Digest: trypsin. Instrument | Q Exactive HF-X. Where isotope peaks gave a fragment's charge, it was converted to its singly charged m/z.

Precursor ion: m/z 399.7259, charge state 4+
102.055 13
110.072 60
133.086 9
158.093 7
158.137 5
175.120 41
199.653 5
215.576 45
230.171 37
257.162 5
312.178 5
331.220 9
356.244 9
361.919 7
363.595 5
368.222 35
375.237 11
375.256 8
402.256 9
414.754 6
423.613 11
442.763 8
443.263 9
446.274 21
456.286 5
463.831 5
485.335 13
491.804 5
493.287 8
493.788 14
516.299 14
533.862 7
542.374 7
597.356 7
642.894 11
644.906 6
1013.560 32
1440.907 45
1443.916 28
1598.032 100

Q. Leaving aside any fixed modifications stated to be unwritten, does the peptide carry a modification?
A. Yes, it bears a TMT 6/10/11-plex tag on the N-terminus.

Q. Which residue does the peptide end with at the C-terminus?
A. Residue: arginine (R).

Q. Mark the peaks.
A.
110.072	imm H
175.120	y1
230.171	cleaved tag
1013.560	b7
446.274	y4
102.055	imm E
375.237	y3
443.263	b6^2+ iso1
442.763	b6^2+
158.093	y1-NH3
597.356	b3-NH3
257.162	y2-NH3

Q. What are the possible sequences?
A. {"(tmt)-RVEVNGEHATVR": 0.99}

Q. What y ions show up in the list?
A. y1, y3 and y4.

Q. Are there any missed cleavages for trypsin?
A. The number of missed sites is 1: after R1.

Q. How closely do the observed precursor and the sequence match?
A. The m/z should be 399.7258 in theory, so the error is +0.2 ppm.